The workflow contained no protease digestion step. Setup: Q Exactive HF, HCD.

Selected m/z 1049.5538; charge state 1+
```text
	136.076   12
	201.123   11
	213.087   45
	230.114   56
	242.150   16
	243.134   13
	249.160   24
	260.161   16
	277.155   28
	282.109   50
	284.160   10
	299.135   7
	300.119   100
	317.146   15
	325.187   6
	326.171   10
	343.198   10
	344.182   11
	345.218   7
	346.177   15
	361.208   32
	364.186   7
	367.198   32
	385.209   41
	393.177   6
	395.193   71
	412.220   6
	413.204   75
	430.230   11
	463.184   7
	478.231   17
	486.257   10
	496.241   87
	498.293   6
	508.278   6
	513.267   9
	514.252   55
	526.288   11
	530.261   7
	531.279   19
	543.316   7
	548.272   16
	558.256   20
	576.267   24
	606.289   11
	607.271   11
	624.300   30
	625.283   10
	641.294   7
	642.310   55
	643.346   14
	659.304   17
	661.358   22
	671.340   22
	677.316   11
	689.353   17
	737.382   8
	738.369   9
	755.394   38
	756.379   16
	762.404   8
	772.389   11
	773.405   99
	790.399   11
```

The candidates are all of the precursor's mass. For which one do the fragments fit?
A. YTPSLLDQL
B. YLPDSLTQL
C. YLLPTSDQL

YLPDSLTQL, choice B. b and y ion matches: 2 for A, 7 for B and 4 for C.

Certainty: confident
Marked peaks: 300.119: internal PDS | 773.405: y7 | 413.204: internal LPDS | 642.310: internal PDSLTQ | 514.252: internal PDSLT | 282.109: internal PDS-H2O | 755.394: y7-H2O | 361.208: y3 | 277.155: b2 | 249.160: a2 | 576.267: b5 | 661.358: a6 | 671.340: b6-H2O | 558.256: b5-H2O | 689.353: b6 | 260.161: y2 | 242.150: y2-H2O | 756.379: y7-NH3 | 548.272: a5 | 136.076: imm Y | 790.399: b7 | 772.389: b7-H2O | 430.230: internal SLTQ | 326.171: internal LPD | 343.198: y3-H2O | 762.404: a7 | 543.316: y5-H2O